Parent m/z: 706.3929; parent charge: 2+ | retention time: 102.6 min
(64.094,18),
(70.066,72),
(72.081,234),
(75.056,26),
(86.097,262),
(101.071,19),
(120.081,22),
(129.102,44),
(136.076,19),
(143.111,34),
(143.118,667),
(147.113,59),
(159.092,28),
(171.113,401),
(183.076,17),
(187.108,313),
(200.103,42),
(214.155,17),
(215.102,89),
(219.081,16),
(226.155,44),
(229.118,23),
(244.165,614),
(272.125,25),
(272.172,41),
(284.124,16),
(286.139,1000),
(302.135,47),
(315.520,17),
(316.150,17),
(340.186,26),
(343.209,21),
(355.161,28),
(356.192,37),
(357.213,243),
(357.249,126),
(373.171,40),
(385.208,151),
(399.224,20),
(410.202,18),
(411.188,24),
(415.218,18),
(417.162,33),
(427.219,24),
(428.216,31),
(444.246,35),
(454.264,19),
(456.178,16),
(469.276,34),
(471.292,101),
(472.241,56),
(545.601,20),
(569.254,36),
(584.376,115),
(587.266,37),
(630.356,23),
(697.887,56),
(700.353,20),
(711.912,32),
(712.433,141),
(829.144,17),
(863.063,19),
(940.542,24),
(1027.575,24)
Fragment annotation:
ion	m/z
b3	286.139
a2	143.118
y2	244.165
b2	171.113
int VS	187.108
immonium L/I	86.097
a4	357.213
immonium V	72.081
b4	385.208
y6	712.433
y3	357.249
y5	584.376
y4	471.292
int DV	215.102
immonium P	70.066
y1	147.113
b5	472.241
int DVS	302.135
y1-H2O	129.102
y2-H2O	226.155
int QLN	356.192
b6	587.266
b6-H2O	569.254
a5	444.246
int IQLN	469.276
int DVSD	417.162
y8	940.542
y9	1027.575
int ID	229.118
b7	700.353
y4-NH3	454.264
immonium Q	101.071
int IDVS	415.218
int SDI	316.150
int DVS-H2O	284.124
Ranked matches: {"GIDVSDIQLNLPK": 0.99}
Modifications: none
Molecular formula: C62H106N16O21
Calculated monoisotopic mass: 1410.7718 Da
Explained intensity: 88%
Bonds covered: 11 of 12
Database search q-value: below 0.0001
Species: Cryptococcus neoformans
Observed mass: 1410.771 Da

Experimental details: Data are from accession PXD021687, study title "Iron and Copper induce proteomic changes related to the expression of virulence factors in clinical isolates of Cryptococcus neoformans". This one is from Cryptococcus neoformans VNI. Recorded for this sample: strain: clinical isolate 2807 (VNI); material: cytoplasmic protein extract of yeast cells; medium: minimal medium. Protease: trypsin. Run on Q Exactive HF.